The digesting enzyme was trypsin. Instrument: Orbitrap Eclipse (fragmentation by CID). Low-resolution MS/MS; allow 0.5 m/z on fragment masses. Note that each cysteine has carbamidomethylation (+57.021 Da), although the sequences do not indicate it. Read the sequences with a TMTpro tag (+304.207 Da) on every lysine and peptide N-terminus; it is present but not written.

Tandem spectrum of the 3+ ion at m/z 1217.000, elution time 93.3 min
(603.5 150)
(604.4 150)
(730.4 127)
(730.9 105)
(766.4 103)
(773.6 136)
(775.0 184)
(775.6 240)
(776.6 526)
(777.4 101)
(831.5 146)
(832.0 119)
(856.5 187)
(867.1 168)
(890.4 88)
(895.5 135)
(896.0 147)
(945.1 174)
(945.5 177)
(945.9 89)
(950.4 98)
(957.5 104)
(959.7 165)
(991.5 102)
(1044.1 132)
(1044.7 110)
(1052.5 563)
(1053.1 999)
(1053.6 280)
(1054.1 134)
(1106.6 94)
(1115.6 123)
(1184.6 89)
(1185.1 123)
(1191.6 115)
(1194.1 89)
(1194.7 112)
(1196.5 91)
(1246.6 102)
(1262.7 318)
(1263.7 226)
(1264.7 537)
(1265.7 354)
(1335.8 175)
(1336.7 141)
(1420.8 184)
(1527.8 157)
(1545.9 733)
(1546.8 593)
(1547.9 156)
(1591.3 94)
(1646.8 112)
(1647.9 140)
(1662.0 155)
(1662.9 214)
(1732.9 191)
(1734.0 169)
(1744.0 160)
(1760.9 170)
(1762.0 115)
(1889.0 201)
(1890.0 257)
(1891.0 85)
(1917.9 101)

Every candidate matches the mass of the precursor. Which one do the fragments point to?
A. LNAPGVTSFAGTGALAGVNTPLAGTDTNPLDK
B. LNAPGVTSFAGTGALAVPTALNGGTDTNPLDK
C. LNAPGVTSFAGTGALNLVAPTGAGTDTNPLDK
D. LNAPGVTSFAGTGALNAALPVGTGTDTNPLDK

Choice A (LNAPGVTSFAGTGALAGVNTPLAGTDTNPLDK). Matched fragment ions of the b and y series: 23 for A, 18 for B, 21 for C and 17 for D.

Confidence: 0.99
Fragment annotation:
- y8 2+, 604.4
- y12 2+, 773.6
- y4, 776.6
- y4 iso1, 777.4
- b6, 856.5
- b16 2+, 867.1
- y5, 890.4
- b17 2+, 896.0
- b18 2+, 945.5
- b7, 957.5
- y6, 991.5
- b8, 1044.7
- b20 2+, 1052.5
- y7, 1106.6
- y20 2+, 1115.6
- b9, 1191.6
- y22 2+, 1194.1
- b10, 1262.7
- b10 iso1, 1263.7
- y9, 1264.7
- y9 iso1, 1265.7
- y10, 1335.8
- y10 iso1, 1336.7
- b12, 1420.8
- y12-H2O, 1527.8
- y12, 1545.9
- y12 iso1, 1546.8
- y13, 1646.8
- y13 iso1, 1647.9
- b15, 1662.0
- b16, 1732.9
- b16 iso1, 1734.0
- y14, 1760.9
- y14 iso1, 1762.0
- b18, 1889.0
- b18 iso1, 1890.0